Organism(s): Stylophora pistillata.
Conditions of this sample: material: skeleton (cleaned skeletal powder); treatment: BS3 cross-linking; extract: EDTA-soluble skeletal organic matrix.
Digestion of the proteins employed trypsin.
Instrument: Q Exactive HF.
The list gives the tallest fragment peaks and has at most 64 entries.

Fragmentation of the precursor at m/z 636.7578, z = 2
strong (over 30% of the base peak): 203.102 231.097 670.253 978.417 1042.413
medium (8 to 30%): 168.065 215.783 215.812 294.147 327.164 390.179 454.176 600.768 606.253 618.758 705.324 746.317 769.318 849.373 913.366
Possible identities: {"TEEGSVSEC[+57.0215]M[+15.9949]K": 0.99}
Elemental formula: C48H81N13O23S2
Calculated monoisotopic mass: 1271.5010 Da
Error: +0.1 ppm
Explained intensity: 80%
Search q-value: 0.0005
From protein: Putative serine/threonine-protein kinase (AWC38_SpisGene21655, A0A2B4RCV4)
Neutral mass: 1271.501 Da
Stretches of unproven order: T1-E2, G4-S5, S7-E8, M10-K11
Interpreted peaks:
m/z 203.102: a2+
m/z 231.097: b2+
m/z 294.147: y2+
m/z 390.179: y3-CH4SO+
m/z 454.176: y3+
m/z 606.253: y5-CH4SO+
m/z 670.253: y5+
m/z 705.324: y6-CH4SO+
m/z 769.318: y6+
m/z 849.373: y8-CH4SO+
m/z 913.366: y8+
m/z 978.417: y9-CH4SO+
m/z 1042.413: y9+